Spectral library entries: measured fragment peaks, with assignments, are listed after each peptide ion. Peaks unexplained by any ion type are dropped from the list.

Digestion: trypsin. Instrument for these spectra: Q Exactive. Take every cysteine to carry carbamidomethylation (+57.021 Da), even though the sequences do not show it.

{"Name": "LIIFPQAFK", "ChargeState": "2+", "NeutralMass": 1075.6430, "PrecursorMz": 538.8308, "mz_array": [84.045, 84.082, 86.097, 101.072, 120.081, 129.102, 130.087, 147.113, 198.124, 199.181, 226.119, 227.176, 233.165, 261.161, 294.182, 295.670, 297.156, 340.262, 365.219, 373.189, 444.225, 476.252, 493.279, 590.330, 737.400, 850.483, 963.573], "intensity_array": [2, 3, 100, 3, 6, 3, 1, 4, 2, 65, 15, 28, 8, 3, 4, 1, 23, 3, 14, 1, 17, 4, 3, 80, 30, 30, 2], "ann": ["Imm-Q-NH3", "Imm-K-NH3", "Imm-L/I", "Imm-Q", "Imm-F", "y1-H2O", "y1-NH3", "y1", "int(PQ-CO)", "a2", "int(PQ)", "b2", "int(IF-CO)", "int(IF)", "y2", "y5(2+)", "int(PQA)", "b3", "y3", "int(FPQ)", "int(FPQA)", "y4-NH3", "y4", "y5", "y6", "y7", "y8"]}
ID confidence: 0.99